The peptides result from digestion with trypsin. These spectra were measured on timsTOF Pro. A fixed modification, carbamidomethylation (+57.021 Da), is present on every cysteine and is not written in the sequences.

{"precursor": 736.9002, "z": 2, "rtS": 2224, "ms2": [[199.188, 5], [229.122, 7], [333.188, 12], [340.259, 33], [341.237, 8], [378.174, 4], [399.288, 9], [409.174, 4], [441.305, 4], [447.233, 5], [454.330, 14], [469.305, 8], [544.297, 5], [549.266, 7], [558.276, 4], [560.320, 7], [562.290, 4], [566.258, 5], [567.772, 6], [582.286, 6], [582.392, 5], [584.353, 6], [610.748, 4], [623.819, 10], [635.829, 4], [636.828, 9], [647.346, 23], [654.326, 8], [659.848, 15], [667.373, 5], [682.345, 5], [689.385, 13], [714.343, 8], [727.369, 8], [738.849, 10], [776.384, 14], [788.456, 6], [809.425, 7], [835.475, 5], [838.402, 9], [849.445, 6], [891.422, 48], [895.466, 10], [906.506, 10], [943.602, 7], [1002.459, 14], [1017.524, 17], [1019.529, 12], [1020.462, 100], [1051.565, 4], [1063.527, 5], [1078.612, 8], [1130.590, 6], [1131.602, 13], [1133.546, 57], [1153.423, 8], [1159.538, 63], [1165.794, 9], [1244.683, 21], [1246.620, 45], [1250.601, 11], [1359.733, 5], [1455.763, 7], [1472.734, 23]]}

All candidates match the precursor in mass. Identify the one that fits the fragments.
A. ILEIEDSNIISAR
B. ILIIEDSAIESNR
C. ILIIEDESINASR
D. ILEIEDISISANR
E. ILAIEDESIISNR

C; ILIIEDESINASR.

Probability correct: 0.99
Annotated peaks: 333.188: y3+; 340.259: b3+; 447.233: y4+; 469.305: int LIIE; 558.276: y10-H2O++; 560.320: y5+; 582.392: b5+; 623.819: y11++; 647.346: y6+; 776.384: y7+; 891.422: y8+; 895.466: b8-H2O+; 1002.459: y9-H2O+; 1020.462: y9+; 1133.546: y10+; 1246.620: y11+; 1359.733: y12+